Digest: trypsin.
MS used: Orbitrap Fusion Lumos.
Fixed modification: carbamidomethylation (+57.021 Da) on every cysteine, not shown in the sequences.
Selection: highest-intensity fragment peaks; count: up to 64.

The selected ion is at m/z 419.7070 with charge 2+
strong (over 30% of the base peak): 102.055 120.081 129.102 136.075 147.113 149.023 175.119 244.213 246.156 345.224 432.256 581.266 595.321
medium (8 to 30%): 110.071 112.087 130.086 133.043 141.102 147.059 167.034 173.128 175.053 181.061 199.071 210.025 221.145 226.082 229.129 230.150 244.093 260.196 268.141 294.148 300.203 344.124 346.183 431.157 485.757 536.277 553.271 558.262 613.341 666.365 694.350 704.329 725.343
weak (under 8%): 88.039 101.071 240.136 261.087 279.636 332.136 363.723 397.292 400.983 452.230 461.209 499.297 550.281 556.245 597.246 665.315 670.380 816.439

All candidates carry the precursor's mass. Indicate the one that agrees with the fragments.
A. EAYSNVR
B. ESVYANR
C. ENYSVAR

ENYSVAR, option C.

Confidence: 99%
Assigned peaks: 102.055 -> a_1 | 112.087 -> Imm-R-NH3 | 136.075 -> Imm-Y | 175.119 -> y_1 | 226.082 -> b_2-H2O | 229.129 -> y_2-NH3 | 244.093 -> b_2 | 246.156 -> y_2 | 345.224 -> y_3 | 346.183 -> y_6-H2O²⁺ | 432.256 -> y_4 | 595.321 -> y_5